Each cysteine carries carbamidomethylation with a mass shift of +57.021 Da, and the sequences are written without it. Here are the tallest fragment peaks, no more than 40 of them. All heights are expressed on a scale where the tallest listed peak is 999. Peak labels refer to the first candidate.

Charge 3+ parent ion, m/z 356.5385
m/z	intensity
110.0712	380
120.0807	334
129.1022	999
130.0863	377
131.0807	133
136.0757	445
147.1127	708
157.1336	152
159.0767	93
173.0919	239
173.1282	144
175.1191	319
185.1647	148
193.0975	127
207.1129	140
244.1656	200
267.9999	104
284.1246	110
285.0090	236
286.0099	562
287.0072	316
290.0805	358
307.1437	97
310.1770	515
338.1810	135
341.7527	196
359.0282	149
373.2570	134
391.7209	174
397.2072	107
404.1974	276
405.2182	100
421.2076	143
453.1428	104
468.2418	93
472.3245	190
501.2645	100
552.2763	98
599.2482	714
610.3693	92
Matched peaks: [(110.0712, "imm(H)"), (129.1022, "y1-H2O"), (130.0863, "y1-NH3"), (147.1127, "y1"), (157.1336, "a2"), (307.1437, "y2"), (391.7209, "y6²⁺"), (404.1974, "y3"), (405.2182, "b4-H2O")]
Peptide: LATHKLPCK
Conf.: firm, 99%
Mods: only the fixed ones
Elemental formula: C47H82N14O12S
Calculated monoisotopic mass: 1066.5957 Da
Precursor mass error: -1.9 ppm
Matched intensity: 33%
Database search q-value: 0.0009
Measured neutral mass: 1066.594 Da

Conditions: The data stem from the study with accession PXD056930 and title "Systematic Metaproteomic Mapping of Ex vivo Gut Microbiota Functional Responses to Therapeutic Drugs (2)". Sample conditions: organism: human gut metagenome; material: feces (ex vivo cultured gut microbiota). Protease for the digest: trypsin. Instrument: Orbitrap Exploris 480; fragmentation: HCD.